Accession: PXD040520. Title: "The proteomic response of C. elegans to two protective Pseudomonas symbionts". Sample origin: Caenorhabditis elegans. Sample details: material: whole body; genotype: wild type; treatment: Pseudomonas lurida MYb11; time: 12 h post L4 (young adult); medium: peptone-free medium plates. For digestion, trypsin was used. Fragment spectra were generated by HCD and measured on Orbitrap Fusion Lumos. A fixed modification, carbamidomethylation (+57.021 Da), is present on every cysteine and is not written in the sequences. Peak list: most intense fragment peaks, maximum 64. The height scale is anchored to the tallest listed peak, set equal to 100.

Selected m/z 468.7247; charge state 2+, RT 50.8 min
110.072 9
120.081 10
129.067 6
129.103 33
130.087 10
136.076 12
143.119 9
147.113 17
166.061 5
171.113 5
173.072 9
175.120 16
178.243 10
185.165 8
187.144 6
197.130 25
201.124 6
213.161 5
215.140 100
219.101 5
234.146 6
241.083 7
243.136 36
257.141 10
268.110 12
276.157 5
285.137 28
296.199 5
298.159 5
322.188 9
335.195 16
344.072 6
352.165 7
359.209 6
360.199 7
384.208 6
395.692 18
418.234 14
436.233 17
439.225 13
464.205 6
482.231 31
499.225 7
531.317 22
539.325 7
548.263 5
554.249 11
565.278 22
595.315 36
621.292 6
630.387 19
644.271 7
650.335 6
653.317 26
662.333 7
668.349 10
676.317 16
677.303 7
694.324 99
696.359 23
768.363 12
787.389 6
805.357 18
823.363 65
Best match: LEEENFR 99%
Calculated monoisotopic mass: 935.4349 Da | Precursor error: -0.0 ppm | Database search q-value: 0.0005 | Protein match: Myosin-2 (myo-2, P12845) | Neutral mass: 935.435 Da
Labelled peaks:
| m/z | ion |
|---|---|
| 120.08 | Imm-F |
| 175.12 | y1+ |
| 215.14 | a2+ |
| 243.14 | b2+ |
| 322.19 | y2+ |
| 436.23 | y3+ |
| 565.28 | y4+ |
| 694.32 | y5+ |
| 805.36 | y6-H2O+ |
| 823.36 | y6+ |
Another precursor seems to contribute: FHVDYEK (2+), giving y1+ 147.11, y2+ 276.16, b2+ 285.14, b3+ 384.21, y3+ 439.23, y4+ 554.25, y5+ 653.32